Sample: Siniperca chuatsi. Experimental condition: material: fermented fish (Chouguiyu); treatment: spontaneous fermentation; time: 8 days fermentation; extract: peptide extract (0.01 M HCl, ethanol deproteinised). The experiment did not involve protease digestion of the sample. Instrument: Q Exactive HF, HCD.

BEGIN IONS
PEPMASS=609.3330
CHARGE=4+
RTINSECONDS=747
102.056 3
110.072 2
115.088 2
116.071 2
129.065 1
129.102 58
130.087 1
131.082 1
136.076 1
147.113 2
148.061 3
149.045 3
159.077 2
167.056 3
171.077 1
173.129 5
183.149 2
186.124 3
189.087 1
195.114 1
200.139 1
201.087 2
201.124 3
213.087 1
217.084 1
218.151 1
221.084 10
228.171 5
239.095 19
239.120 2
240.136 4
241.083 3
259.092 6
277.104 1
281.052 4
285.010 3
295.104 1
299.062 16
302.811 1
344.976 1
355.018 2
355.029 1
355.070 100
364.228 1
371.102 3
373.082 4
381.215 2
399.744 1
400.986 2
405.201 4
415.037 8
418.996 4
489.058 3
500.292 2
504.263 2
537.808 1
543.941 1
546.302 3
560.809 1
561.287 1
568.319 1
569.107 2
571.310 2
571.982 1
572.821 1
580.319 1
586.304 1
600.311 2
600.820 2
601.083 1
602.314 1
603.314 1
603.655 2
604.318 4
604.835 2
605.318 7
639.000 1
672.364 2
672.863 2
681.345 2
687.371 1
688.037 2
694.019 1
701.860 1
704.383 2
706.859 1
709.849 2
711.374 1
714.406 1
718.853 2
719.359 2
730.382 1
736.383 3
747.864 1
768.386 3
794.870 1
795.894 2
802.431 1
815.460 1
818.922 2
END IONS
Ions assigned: 605.318 (y5), 259.092 (y2-H2O), 228.171 (b2), 405.201 (y3), 102.056 (imm E), 736.383 (y21^3), 148.061 (y1), 546.302 (y10^2), 768.386 (y14^2), 604.835 (precursor-H2O^4), 704.383 (y6), 719.359 (y13^2 13C), 504.263 (y4), 818.922 (y15^2), 672.863 (b13^2 13C), 672.364 (b13^2), 709.849 (y13-H2O^2), 718.853 (y13^2), 399.744 (b8^2), 815.460 (b16^2), 277.104 (y2), 364.228 (b7^2)
Best hit: VKKEGGKATVETDTGKTVTVKEE - probable, 90%
Mass error: +2.7 ppm | Cleavages seen: 13 of 22 | Neutral mass: 2433.303 Da